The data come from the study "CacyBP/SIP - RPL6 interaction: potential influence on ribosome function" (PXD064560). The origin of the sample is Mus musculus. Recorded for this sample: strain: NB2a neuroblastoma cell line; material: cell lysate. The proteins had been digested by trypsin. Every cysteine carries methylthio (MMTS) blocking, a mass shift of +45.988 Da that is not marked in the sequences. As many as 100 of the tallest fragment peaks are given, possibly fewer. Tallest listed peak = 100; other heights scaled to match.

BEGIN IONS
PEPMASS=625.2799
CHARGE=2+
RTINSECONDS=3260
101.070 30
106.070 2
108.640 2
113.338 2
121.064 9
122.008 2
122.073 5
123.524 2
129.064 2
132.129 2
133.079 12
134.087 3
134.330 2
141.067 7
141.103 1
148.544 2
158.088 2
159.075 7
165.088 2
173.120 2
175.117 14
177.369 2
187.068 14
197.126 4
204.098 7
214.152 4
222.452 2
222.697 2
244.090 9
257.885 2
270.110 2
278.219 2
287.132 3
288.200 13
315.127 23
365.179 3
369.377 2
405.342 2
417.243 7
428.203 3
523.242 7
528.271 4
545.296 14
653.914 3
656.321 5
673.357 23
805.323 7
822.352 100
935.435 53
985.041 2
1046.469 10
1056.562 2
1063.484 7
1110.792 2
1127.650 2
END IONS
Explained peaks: y1 (175.117); y2 (288.200); y3 (417.243); y4 (545.296); y5 (673.357); y6 (822.352); y7 (935.435); y8 (1063.484); b2 (187.068); b3 (315.127); b4 (428.203); y1-17 (158.088); y4-17 (528.271); y5-17 (656.321); y6-17 (805.323); y8-17 (1046.469); y8-18(2+) (523.242); a2 (159.075); a3 (287.132); internal-DQ (244.090); Q immonium (101.070)
Proposed sequence: ADQLCQQELR
Probability correct: 99%
Modified residues: only the fixed ones; Precursor error: -11.1 ppm; Matched intensity: 77%; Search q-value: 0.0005; Protein match: Peripherin (Prph, P15331); Residues: 144-153; Species: Mus musculus; Neutral mass: 1248.545 Da; Order not shown by the fragments: A1-D2